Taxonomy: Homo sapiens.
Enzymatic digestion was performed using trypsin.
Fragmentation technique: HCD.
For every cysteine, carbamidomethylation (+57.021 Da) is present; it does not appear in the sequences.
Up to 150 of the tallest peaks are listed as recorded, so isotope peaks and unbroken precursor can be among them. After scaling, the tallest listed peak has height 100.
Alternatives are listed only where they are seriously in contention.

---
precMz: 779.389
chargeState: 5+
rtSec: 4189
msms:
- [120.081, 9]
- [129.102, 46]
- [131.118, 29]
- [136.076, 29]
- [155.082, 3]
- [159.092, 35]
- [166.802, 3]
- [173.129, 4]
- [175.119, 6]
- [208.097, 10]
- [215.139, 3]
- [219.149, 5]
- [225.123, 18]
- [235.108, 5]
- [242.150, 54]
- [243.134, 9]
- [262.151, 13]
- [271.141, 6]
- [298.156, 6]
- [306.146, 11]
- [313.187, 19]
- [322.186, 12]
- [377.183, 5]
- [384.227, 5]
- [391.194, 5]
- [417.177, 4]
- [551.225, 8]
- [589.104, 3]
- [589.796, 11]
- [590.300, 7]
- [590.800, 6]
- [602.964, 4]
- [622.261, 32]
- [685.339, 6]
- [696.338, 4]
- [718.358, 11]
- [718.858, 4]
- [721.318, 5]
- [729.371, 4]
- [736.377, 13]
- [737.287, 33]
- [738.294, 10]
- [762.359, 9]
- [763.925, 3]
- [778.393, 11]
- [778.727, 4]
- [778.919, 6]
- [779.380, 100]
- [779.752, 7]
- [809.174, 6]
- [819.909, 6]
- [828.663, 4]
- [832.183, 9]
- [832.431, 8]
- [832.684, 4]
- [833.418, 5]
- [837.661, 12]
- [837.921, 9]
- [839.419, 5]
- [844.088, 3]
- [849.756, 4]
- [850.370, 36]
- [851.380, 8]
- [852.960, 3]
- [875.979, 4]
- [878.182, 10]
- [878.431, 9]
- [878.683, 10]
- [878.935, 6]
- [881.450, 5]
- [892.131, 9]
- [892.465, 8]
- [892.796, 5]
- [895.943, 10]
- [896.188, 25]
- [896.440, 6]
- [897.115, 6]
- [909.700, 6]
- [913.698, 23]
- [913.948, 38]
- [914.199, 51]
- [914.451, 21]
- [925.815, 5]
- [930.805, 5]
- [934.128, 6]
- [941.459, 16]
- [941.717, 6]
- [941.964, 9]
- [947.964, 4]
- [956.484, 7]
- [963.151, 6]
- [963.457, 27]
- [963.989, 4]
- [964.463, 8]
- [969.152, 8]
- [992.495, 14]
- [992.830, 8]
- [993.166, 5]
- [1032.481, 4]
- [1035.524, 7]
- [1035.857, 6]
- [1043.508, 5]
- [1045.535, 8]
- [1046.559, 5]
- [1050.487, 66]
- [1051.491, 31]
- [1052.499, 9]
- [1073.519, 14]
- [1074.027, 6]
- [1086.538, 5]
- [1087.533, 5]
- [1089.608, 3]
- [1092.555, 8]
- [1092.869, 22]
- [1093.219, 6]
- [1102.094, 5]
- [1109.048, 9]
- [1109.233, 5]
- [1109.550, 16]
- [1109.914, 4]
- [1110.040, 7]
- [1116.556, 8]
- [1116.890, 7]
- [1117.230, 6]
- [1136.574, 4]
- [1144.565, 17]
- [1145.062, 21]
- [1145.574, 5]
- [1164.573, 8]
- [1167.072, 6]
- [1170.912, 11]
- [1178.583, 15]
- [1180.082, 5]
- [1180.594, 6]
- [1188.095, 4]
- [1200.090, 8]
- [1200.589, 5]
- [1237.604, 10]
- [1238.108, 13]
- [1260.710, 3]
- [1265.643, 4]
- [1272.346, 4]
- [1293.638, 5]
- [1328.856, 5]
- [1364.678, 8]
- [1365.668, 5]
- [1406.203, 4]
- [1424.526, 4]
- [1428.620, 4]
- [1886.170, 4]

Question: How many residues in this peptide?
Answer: 34 residues.

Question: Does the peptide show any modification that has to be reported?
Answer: The answer is no.

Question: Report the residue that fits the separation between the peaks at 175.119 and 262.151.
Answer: The difference is 87.032, which corresponds to serine (S), residue mass 87.032.

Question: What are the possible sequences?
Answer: LQAAYAGDKADDIQKRENEVLEAWKSLLDACESR (0.99)

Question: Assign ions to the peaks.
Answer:
| m/z | ion |
|---|---|
| 1050.487 | y9 |
| 242.150 | b2 |
| 850.370 | y7 |
| 159.092 | imm(W) |
| 737.287 | y6 |
| 622.261 | y5 |
| 1051.491 | y9 iso1 |
| 136.076 | imm(Y) |
| 963.457 | y8 |
| 1145.062 | y19-NH3(2+) iso1 |
| 313.187 | b3 |
| 225.123 | b2-NH3 |
| 1144.565 | y19-NH3(2+) |
| 1178.583 | y10 |
| 1073.519 | y27(3+) |
| 992.495 | y25(3+) |
| 262.151 | y2 |
| 589.796 | y10(2+) |
| 306.146 | int(AAY) |
| 718.358 | y12(2+) |
| 738.294 | y6 iso1 |
| 1052.499 | y9 iso2 |
| 892.131 | y22(3+) |
| 243.134 | int(LE) |
| 964.463 | y8 iso1 |
| 992.830 | y25(3+) iso1 |
| 892.465 | y22(3+) iso1 |
| 1364.678 | y11 |
| 551.225 | y4 |
| 851.380 | y7 iso1 |
| 590.300 | y10(2+) iso1 |
| 271.141 | int(QAA) |
| 175.119 | y1 |
| 590.800 | y10(2+) iso2 |
| 377.183 | int(AAYA) |
| 384.227 | b4 |
| 993.166 | y25(3+) iso2 |
| 391.194 | y3 |
| 235.108 | int(AY) |
| 839.419 | y14(2+) |
| 892.796 | y22(3+) iso2 |
| 718.858 | y12(2+) iso1 |
| 1032.481 | y9-H2O |
| 417.177 | y7-NH3(2+) |
| 215.139 | int(LE-CO) |

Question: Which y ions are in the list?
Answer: y1, y2, y3, y4, y5, y6, y7, y8, y9, y10, y11, y12, y14, y22, y25 and y27.